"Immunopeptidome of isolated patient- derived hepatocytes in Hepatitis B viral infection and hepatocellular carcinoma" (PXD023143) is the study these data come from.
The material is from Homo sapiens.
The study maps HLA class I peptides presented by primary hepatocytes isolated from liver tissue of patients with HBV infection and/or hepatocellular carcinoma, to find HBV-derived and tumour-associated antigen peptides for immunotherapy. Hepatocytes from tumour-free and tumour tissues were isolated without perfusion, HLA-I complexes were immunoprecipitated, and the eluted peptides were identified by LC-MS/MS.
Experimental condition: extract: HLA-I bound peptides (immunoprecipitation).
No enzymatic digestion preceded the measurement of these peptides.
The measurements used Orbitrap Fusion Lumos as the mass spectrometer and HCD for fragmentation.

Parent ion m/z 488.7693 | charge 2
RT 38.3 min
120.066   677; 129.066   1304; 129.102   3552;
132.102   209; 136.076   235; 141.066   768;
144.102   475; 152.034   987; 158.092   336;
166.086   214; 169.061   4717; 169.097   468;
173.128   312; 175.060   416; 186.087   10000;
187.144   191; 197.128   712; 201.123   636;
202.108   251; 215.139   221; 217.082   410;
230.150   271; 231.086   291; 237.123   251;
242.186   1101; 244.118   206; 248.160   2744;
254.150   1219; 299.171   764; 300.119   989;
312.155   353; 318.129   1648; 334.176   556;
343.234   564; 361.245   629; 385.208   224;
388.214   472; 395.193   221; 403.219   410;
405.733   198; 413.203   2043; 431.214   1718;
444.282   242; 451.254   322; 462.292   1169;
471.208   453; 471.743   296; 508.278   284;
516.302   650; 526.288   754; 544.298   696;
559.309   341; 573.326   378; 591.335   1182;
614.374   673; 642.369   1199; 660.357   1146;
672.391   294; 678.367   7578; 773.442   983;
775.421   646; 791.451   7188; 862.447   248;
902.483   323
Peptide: GQISETLKT (99%)
Molecular formula: C41H73N11O16
Monoisotopic mass: 975.5237 Da
Precursor mass error: +0.4 ppm
Matched intensity: 69%
Cleavages seen: 7 of 8
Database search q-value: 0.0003
Taxon: Homo sapiens
Neutral mass: 975.524 Da
Stretches of unproven order: G1-Q2
Labelled peaks: {"b2": 186.087, "y6": 678.367, "y7": 791.451, "b2-NH3": 169.061, "y2": 248.160, "int ISET": 431.214, "int SET": 318.129, "y5": 591.335, "y4": 462.292, "y6-H2O": 660.357, "int LK": 242.186, "int SET-H2O": 300.119, "y7-H2O": 773.442, "b3": 299.171, "int TL-H2O": 197.128, "y1": 120.066, "int IS": 201.123, "y3": 361.245, "y3-H2O": 343.234, "int SE": 217.082, "y5-H2O": 573.326, "a2": 158.092, "y8-NH3": 902.483, "y8-H2O++": 451.254, "int IS-CO": 173.128, "y2-H2O": 230.150, "y4-H2O": 444.282, "int TL": 215.139, "int TL-CO": 187.144}